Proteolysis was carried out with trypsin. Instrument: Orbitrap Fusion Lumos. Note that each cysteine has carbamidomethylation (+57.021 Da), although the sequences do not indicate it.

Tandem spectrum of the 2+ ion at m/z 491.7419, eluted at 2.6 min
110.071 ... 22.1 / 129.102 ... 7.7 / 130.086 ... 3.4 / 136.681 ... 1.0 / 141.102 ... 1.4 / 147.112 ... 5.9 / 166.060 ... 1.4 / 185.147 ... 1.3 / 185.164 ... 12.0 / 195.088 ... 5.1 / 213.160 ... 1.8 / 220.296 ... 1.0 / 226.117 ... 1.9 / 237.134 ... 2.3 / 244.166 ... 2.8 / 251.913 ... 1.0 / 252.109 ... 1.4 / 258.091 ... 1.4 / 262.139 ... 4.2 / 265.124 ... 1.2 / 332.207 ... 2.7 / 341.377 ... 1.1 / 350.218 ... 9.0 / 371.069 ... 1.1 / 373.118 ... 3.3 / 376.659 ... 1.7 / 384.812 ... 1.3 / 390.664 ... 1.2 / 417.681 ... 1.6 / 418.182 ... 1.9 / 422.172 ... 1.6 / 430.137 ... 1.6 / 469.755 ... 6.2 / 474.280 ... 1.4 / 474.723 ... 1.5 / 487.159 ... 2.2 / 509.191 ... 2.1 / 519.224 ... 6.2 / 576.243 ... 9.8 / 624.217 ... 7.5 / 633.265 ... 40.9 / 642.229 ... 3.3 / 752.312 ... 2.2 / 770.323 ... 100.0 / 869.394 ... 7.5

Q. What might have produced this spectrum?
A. LVHGGPCDK [firm]

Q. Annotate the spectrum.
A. y1 147.112; y2 262.139; y3 422.172; y4 519.224; y5 576.243; y6 633.265; y7 770.323; y8 869.394; b2 213.160; b3 350.218; y1-H2O 129.102; y1-NH3 130.086; y7-H2O 752.312; y7-H2O²⁺ 376.659; b3-H2O 332.207; a2 185.164; internal HG 195.088; internal VH 237.134; internal HGG 252.109; internal PC 258.091; internal PCD 373.118; internal GPCD 430.137; imm. H 110.071

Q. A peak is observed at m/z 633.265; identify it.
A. That's y6 at m/z 633.265, in other words the last 6 residues (GGPCDK), charge 1+.

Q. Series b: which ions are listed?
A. b2 and b3.

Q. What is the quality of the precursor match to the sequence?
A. Compared with the calculated m/z (491.7424), the error amounts to -1.0 ppm.

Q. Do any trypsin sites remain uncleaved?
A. No missed cleavages.